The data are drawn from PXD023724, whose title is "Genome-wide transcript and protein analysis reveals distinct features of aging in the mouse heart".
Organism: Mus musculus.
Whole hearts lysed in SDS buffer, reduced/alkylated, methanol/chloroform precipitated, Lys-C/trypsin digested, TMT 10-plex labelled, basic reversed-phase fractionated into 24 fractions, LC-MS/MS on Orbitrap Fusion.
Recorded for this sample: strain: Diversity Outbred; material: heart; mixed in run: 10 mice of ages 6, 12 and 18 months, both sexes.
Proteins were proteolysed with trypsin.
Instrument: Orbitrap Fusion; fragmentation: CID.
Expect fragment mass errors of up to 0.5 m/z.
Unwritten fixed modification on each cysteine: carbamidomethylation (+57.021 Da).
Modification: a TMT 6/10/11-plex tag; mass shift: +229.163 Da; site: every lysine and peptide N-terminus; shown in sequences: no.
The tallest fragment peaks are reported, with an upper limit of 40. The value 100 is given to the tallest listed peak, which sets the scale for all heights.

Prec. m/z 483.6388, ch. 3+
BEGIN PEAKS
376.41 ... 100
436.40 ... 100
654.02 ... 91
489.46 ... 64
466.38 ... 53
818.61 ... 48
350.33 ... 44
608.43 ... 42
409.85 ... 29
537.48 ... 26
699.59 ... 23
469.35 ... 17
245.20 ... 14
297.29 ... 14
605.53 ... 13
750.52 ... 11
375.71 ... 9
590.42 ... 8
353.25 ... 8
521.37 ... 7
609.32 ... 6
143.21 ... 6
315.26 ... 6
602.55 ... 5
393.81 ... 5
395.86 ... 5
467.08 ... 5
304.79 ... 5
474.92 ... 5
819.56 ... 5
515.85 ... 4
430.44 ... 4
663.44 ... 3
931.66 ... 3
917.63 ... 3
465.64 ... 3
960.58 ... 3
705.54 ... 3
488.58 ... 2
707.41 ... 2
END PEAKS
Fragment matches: 245.20 -> y2++ or b4-H2O+++ | 350.33 -> y4++ | 375.71 -> b4++ | 376.41 -> y1 | 489.46 -> y2 | 537.48 -> b7++ | 602.55 -> y3 | 699.59 -> y4 | 750.52 -> b4 | 960.58 -> b6
Best match: RDARPLLK + a sodium ion in place of a proton (+21.982 Da) (site open)
Match confidence: 70%
Not ruled out: something unlisted [30%]